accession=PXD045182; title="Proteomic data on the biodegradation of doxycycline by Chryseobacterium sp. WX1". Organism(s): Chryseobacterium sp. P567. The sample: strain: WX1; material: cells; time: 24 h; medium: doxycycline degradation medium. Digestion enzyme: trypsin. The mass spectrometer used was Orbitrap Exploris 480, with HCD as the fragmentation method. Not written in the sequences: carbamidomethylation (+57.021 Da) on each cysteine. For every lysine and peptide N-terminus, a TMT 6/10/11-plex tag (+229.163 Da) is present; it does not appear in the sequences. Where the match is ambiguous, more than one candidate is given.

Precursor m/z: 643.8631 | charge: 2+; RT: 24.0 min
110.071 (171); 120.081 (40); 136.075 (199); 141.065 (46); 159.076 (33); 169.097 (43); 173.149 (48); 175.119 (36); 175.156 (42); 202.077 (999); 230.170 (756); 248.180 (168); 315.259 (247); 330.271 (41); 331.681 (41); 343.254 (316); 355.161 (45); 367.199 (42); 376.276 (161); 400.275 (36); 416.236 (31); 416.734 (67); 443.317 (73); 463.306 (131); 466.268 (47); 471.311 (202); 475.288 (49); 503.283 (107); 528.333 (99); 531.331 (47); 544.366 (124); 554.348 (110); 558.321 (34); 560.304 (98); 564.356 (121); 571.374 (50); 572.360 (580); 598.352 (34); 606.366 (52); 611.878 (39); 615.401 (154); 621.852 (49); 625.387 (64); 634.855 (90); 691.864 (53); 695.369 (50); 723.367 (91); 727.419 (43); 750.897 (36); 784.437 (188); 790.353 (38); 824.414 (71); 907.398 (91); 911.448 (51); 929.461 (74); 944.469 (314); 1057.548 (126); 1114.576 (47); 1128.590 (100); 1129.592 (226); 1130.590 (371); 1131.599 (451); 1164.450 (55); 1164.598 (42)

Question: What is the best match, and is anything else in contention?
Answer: LCGYTSK 99%

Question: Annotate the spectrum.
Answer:
imm(Y)	136.075
whole tag	230.170
a1	315.259
b1	343.254
y1	376.276
y2	463.306
a2	475.288
b2	503.283
b3	560.304
y3	564.356
precursor-H2O^2	634.855
a4	695.369
b4	723.367
y4	727.419
y5	784.437
b5	824.414
b6	911.448
y6	944.469

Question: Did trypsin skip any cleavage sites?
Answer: Zero.

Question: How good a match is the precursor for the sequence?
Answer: The theoretical m/z is 643.8626, which gives an error of +0.8 ppm.